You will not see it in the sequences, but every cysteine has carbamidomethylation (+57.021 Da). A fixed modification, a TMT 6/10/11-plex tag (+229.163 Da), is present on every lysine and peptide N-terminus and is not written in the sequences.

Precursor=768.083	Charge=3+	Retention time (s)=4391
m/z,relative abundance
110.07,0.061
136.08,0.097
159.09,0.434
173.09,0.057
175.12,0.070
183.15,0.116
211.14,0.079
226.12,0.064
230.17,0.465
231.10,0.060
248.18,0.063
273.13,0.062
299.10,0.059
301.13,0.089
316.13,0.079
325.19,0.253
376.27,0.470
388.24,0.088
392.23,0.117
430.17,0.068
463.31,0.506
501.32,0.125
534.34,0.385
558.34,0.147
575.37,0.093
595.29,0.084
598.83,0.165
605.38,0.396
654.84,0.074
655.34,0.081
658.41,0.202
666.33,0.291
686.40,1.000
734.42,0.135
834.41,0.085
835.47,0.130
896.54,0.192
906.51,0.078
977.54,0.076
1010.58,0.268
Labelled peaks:
159.09	Imm-W
173.09	AT internal
183.15	PL-CO internal
211.14	PL internal
226.12	QP internal
230.17	tag ion
231.10	TE internal
273.13	NW-CO internal
301.13	NW internal
316.13	WE internal
325.19	PLN internal
376.27	y1
388.24	b2
430.17	NWE internal
463.31	y2
501.32	b3
534.34	y3
558.34	b4
605.38	y4
658.41	a5
686.40	b5
734.42	y5
835.47	y6
896.54	b7
906.51	y7
977.54	y8
1010.58	b8
Shortlist:
1. GTLGQPLNWEAATEAASK [very strong, 99%]
Mods: only the fixed ones | Molecular formula: C96[13C]8H166N24[15N]2O32 | Calculated monoisotopic mass: 2301.2371 Da | Species: Mus musculus | Order taken from the database: G1-T2, P6-L7, W9-E10

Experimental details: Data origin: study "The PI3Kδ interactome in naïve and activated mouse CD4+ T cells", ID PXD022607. The sample material stems from Mus musculus. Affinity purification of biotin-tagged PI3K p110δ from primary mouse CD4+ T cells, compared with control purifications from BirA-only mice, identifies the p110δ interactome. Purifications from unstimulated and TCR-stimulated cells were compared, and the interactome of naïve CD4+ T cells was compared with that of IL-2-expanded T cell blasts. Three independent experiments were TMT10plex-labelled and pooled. Sample conditions: material: CD4+ T cell blasts; extract: streptavidin affinity purification; mixed: p110δ-AviTag vs control pull-down, unstimulated vs TCR-stimulated. Cleavage enzyme: trypsin. For these measurements the instrument was Q Exactive Plus and fragmentation was done by HCD.